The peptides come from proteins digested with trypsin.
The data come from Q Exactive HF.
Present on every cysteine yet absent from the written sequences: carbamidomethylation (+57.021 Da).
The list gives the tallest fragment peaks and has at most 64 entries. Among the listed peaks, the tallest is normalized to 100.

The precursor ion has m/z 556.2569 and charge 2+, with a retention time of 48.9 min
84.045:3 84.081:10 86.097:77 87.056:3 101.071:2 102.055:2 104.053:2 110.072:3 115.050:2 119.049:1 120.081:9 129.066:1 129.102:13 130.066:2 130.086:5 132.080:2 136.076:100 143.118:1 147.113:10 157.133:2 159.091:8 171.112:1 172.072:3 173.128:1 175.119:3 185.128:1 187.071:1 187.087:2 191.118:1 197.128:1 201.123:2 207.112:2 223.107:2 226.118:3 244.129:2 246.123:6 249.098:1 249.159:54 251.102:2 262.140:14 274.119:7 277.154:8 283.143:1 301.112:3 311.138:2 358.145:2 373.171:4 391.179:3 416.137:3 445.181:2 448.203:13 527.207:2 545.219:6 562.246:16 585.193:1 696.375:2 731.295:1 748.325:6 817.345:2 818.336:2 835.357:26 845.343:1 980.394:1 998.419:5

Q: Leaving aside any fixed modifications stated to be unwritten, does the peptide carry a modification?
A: No, there is none to report.

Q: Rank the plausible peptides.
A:
#1 LYSWNGEDK | almost certain

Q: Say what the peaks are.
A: 84.045 Imm-E-H2O, 84.081 Imm-K-NH3, 86.097 Imm-L/I, 87.056 Imm-N, 102.055 Imm-E, 129.102 y1-H2O, 130.086 y1-NH3, 136.076 Imm-Y, 147.113 y1, 159.091 Imm-W, 172.072 internal-NG, 187.071 internal-GE, 223.107 internal-YS-CO, 244.129 y2-H2O, 246.123 internal-SW-CO, 249.159 a2, 251.102 internal-YS, 262.140 y2, 274.119 internal-SW, 277.154 b2, 301.112 internal-NGE, 373.171 y3-H2O, 391.179 y3, 445.181 internal-SWNG, 448.203 y4, 545.219 y5-NH3, 562.246 y5, 731.295 y6-NH3, 748.325 y6, 817.345 y7-H2O, 818.336 y7-NH3, 835.357 y7, 998.419 y8

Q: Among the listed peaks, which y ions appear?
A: y1, y2, y3, y4, y5, y6, y7 and y8.

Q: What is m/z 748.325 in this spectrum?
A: m/z 748.325, ion y6, the last 6 residues (WNGEDK), charge 1+.

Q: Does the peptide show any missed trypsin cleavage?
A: Missed cleavages: none.

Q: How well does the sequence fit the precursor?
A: Compared with the calculated m/z (556.2564), the error amounts to +1.0 ppm.